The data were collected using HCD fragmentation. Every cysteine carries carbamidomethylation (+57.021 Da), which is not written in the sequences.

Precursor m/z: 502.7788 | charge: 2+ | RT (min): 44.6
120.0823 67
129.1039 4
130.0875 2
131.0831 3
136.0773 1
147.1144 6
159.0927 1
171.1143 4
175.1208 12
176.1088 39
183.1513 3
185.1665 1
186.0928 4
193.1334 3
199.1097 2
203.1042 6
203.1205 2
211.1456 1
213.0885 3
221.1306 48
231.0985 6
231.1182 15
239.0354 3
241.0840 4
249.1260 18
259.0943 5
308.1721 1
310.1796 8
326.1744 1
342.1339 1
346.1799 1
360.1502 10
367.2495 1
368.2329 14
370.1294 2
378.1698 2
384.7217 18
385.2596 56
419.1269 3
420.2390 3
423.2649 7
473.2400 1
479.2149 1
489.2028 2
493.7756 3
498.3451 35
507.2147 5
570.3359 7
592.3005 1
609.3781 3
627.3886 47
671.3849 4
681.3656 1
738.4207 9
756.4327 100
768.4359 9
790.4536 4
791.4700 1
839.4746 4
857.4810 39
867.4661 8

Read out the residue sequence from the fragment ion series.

Precursor m/z 502.7788 at 2+ works out to 1003.543 Da neutral mass.

y-ion ladder, read starting at the C-terminus, from H2O plus a proton (19.018):
y1 175.1208: +156.1030 = R
y3 385.2596: +210.1388 = a gap (could be L/I + P, in either order)
y4 498.3451: +113.0855 = L/I
y5 627.3886: +129.0435 = E
y6 756.4327: +129.0441 = E
y7 857.4810: +101.0483 = T
From the last y ion up to MH+: 147.07 = F

b fragments, read from the N-terminus, starting with one proton (1.007):
b2 249.1260: +248.1187 = a gap (could be F + T, in either order)
b3 378.1698: +129.0438 = E
b4 507.2147: +129.0449 = E

Putting the steps together: FTEEL[210.1388 Da]R. This is not a full sequence. L = Leu or Ile.

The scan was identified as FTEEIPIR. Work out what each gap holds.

210.1388 = PI (calculated 210.137)
The peptide's calculated mass is 1003.534 Da.

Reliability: very high, 99%
Ions assigned: {"756.4327": "y(6)", "120.0823": "immonium F", "385.2596": "y(3)", "221.1306": "a(2)", "627.3886": "y(5)", "857.4810": "y(7)", "498.3451": "y(4)", "249.1260": "b(2)", "231.1182": "b(2)-18", "368.2329": "y(3)-17", "175.1208": "y(1)", "738.4207": "y(6)-18", "203.1042": "int. TE-28", "231.0985": "int. TE", "259.0943": "int. EE", "507.2147": "b(4)", "839.4746": "y(7)-18", "241.0840": "int. EE-18", "213.0885": "int. TE-18", "609.3781": "y(5)-18", "420.2390": "y(7)-18(2+)", "493.7756": "p-18(2+)", "183.1513": "int. IP-28", "378.1698": "b(3)", "489.2028": "b(4)-18", "211.1456": "int. IP", "367.2495": "y(3)-18", "479.2149": "a(4)"}